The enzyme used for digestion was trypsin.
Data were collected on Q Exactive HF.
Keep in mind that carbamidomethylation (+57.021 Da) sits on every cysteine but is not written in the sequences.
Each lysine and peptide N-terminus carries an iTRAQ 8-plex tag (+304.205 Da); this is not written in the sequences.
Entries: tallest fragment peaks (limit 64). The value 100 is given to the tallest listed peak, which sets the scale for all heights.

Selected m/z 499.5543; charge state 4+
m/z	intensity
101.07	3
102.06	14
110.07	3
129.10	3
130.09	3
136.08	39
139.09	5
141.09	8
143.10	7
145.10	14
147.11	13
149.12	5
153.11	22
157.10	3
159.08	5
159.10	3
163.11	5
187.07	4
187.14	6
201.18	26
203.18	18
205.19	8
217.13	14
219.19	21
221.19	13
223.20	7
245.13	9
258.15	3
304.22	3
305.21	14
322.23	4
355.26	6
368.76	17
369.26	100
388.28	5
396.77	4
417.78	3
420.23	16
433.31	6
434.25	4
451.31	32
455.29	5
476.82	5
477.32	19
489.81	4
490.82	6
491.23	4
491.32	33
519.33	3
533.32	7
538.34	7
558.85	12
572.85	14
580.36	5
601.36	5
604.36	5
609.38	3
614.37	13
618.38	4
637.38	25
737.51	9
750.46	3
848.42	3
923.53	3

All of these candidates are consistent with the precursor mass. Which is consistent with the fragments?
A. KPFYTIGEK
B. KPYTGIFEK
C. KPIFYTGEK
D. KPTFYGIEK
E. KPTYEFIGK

A. Compare the matched b and y ions: 9 for A, 5 for B, 6 for C, 6 for D and 5 for E.

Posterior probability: 99%
Peak labels: 451.31 y1 +K, 580.36 y2 +E, 637.38 y3 +G, 750.46 y4 +I, 737.51 b1 +K, 369.26 b1²⁺, 417.78 b2²⁺ +P, 491.32 b3²⁺ +F, 572.85 b4²⁺ +Y, 433.31 y1-H2O, 614.37 b5-H2O²⁺, 102.06 imm. E, 136.08 imm. Y, 305.21 tag ion